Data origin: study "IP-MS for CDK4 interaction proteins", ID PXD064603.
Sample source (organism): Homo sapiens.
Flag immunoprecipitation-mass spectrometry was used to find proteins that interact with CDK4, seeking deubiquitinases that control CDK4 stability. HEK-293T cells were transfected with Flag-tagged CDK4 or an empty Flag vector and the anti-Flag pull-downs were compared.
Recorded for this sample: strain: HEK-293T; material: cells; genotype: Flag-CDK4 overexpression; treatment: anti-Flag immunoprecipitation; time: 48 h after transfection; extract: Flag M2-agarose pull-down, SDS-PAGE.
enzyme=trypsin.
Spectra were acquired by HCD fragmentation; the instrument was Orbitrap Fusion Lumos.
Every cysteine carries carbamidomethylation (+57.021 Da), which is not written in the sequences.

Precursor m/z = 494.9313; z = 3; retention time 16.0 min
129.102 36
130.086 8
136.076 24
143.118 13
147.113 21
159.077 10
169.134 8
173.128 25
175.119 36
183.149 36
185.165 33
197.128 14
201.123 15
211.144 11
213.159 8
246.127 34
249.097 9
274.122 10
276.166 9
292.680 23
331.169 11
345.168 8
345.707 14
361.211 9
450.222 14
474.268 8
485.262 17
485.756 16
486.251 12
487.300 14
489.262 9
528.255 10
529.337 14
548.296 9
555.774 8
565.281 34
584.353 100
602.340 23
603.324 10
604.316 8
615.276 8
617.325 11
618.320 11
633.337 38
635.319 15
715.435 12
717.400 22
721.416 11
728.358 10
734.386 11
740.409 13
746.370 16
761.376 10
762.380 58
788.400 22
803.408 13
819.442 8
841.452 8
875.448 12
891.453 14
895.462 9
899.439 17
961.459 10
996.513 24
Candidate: none found
Measured neutral mass: 1481.772 Da